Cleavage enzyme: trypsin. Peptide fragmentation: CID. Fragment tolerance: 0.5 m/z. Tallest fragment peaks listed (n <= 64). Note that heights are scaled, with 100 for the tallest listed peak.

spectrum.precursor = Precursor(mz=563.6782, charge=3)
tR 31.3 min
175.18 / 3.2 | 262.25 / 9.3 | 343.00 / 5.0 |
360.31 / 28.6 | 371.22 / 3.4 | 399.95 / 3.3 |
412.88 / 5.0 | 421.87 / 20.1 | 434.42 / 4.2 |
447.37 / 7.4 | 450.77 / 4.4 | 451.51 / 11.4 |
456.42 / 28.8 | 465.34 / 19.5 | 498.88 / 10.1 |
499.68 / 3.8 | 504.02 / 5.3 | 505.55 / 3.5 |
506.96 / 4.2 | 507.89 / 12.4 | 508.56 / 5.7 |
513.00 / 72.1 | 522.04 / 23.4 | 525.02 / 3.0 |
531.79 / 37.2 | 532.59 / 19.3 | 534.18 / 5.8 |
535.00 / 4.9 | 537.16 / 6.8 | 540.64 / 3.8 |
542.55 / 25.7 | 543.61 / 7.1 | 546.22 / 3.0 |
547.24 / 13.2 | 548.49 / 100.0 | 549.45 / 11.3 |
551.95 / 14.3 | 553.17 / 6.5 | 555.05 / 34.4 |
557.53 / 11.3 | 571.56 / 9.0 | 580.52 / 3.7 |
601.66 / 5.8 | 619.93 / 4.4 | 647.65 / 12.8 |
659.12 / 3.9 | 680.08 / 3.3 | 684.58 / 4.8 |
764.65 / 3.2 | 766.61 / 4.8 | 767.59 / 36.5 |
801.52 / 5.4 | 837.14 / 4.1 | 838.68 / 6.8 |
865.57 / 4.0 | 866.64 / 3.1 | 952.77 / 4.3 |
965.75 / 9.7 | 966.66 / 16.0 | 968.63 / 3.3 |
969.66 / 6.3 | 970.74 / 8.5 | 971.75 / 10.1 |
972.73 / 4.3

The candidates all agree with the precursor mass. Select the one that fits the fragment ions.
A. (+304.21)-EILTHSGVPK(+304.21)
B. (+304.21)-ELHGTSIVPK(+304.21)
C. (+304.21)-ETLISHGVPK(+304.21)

B, namely (+304.21)-ELHGTSIVPK(+304.21). Matching b and y ions: 8 for A, 13 for B and 8 for C.

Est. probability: 99%
Ion assignments: 548.49 -> y2, 513.00 -> b7-H2O++, 456.42 -> b6-H2O++, 522.04 -> b7++, 421.87 -> b5++, 465.34 -> b6++, 547.24 -> b2, 647.65 -> y3, 451.51 -> y1, 549.45 -> y2 isotope, 571.56 -> b8++, 684.58 -> b3